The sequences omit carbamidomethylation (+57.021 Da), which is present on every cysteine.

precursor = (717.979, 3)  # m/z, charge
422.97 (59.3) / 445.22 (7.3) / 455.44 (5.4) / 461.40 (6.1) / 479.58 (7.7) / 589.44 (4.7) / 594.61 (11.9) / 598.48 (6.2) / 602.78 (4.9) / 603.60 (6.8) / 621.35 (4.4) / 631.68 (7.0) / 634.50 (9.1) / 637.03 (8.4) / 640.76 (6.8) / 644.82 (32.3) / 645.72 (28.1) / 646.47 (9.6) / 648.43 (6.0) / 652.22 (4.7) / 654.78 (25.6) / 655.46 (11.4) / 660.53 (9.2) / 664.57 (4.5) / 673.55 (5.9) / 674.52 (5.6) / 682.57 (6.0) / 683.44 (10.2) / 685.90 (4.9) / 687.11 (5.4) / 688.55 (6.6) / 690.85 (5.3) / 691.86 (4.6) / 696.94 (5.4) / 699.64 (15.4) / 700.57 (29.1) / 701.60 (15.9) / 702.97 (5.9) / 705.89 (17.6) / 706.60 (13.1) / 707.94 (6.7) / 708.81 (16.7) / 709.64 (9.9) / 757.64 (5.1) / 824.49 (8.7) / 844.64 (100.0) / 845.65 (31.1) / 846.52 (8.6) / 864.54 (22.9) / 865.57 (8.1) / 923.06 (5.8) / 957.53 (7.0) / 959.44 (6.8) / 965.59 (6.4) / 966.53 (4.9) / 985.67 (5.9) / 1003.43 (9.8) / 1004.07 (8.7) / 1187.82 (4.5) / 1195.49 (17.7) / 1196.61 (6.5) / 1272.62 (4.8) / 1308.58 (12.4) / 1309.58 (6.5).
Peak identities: {"y5": 634.50, "y7": 844.64, "y7^2": 422.97, "y8^2": 479.58, "y10": 1187.82, "y10^2": 594.61, "y11^2": 644.82, "b5": 621.35, "b7": 864.54, "b8": 965.59, "b10": 1195.49, "b10^2": 598.48, "b11": 1308.58, "b11^2": 654.78, "b10-H2O^2": 589.44, "y7 iso1": 845.65, "b7 iso1": 865.57, "b8 iso1": 966.53, "b10 iso1": 1196.61, "b11 iso1": 1309.58}
Top hit: ECDTDGWTN(deam)DIPICEVVK [probable]
Elemental formula: C90H138N22O35S2 | Bonds covered: 6 of 17 | Taxon: Homo sapiens | Order not fixed by the main ion series: E1-D5, G6-W7, N9-D10, P12-I13, C14-K18

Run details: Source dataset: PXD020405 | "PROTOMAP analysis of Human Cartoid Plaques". Species of origin: Homo sapiens. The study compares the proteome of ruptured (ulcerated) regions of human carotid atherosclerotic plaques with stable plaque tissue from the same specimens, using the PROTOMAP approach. Experimental condition: material: carotid atherosclerotic plaque tissue; clinical group: carotid atherosclerosis; method: SDS-PAGE in-gel tryptic digest, label-free LC-MS/MS; fraction: gel band 3. For digestion, trypsin was used. Fragmentation technique: CID. Fragment tolerance: 0.5 m/z.